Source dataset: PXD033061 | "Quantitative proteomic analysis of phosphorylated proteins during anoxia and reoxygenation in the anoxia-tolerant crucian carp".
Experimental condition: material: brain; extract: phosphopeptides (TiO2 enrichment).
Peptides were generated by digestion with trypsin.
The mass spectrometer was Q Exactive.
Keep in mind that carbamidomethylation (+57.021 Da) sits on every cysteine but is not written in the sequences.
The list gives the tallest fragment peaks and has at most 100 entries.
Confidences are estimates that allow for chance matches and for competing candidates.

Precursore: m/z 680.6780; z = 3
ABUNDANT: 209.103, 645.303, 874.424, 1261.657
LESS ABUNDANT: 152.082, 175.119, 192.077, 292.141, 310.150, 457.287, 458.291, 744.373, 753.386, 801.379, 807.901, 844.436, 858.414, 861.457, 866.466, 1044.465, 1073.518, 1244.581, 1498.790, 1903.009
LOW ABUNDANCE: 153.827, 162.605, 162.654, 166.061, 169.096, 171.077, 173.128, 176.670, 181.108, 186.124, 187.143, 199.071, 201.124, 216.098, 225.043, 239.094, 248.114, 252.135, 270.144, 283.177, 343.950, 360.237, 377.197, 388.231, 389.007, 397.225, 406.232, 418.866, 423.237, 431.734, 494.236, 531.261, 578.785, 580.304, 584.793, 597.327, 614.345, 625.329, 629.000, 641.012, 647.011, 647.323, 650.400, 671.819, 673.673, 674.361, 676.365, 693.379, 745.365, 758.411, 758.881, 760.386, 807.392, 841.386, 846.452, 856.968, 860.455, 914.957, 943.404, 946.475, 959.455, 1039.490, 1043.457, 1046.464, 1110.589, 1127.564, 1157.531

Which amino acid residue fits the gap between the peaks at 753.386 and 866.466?
Peak-to-peak difference 113.080; matches leucine or isoleucine (L/I), residue mass 113.084.

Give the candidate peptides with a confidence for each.
#1 SSHSLIQLTNTNVNNNQR (prob. 0.99)

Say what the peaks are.
175.12 (y(1)); 531.26 (y(4)); 645.30 (y(5)); 744.37 (y(6)); 858.41 (y(7)); 959.46 (y(8)); 625.33 (b(6)); 753.39 (b(7)); 377.20 (b(7)++); 866.47 (b(8)); 841.39 (y(7)-NH3); 1157.53 (y(10)-NH3); 494.24 (b(5)-H2O)

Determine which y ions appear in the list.
y1, y4, y5, y6, y7 and y8.

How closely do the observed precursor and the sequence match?
The error is -1.1 ppm relative to the theoretical m/z of 680.6788.

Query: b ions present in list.
b6, b7 and b8.